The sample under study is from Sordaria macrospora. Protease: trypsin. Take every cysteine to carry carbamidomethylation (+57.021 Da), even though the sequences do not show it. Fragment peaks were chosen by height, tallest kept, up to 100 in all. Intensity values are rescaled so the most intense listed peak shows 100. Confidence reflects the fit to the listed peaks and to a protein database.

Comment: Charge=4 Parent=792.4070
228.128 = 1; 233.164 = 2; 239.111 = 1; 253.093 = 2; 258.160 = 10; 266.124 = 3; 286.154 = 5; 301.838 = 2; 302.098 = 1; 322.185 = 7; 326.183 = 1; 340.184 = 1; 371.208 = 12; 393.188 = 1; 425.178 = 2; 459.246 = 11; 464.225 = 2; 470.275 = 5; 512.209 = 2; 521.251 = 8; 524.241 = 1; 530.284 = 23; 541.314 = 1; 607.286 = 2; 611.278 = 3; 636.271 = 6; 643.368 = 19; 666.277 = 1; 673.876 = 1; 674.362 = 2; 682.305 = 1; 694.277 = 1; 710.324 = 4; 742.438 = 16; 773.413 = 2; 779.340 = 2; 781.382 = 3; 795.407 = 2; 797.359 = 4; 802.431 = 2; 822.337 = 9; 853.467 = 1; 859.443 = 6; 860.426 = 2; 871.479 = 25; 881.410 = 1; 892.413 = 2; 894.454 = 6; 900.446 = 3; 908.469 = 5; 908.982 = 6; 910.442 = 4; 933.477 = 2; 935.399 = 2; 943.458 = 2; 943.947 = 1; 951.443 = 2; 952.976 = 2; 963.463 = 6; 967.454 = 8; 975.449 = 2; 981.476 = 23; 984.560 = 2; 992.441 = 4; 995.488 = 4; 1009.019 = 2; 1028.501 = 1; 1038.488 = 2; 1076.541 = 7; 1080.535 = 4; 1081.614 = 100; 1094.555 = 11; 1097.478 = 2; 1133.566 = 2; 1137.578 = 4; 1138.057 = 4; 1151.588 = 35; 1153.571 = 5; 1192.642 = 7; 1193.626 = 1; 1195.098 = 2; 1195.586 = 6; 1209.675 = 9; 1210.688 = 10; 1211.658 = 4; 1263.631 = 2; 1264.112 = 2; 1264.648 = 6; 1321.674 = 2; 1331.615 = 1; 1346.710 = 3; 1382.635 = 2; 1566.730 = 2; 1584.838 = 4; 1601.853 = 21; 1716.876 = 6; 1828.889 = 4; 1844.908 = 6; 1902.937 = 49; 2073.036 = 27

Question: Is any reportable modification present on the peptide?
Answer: None.

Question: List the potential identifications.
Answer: AIWVATHDSIGLGEDGPTHQPIEVLAHFR
Est. probability: 99%

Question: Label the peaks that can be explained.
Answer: 239.111 -> internal TH, 253.093 -> internal HD, 258.160 -> internal WV-CO, 266.124 -> internal HQ, 286.154 -> internal WV, 302.098 -> internal GED, 322.185 -> y2, 340.184 -> internal PIE, 371.208 -> b3, 393.188 -> internal GPTH, 425.178 -> internal ATHD, 459.246 -> y3, 464.225 -> internal PTHQ, 470.275 -> b4, 530.284 -> y4, 541.314 -> b5, 643.368 -> y5, 673.876 -> y11++, 674.362 -> internal PTHQPI, 742.438 -> y6, 853.467 -> y7-H2O, 860.426 -> b17++, 871.479 -> y7, 894.454 -> b8, 943.458 -> y17-NH3++, 963.463 -> b9-H2O, 981.476 -> b9, 984.560 -> y8, 1028.501 -> y19-NH3++, 1076.541 -> b10-H2O, 1081.614 -> y9, 1094.555 -> b10, 1133.566 -> b11-H2O, 1151.588 -> b11, 1192.642 -> y10-NH3, 1209.675 -> y10, 1210.688 -> y10 isotope, 1264.648 -> b12, 1321.674 -> b13, 1346.710 -> y11, 1584.838 -> y14-NH3, 1601.853 -> y14, 1716.876 -> y15, 1828.889 -> y16-NH3, 1902.937 -> y17, 2073.036 -> y19

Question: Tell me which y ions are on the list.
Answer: y2, y3, y4, y5, y6, y7, y8, y9, y10, y11, y14, y15, y17 and y19.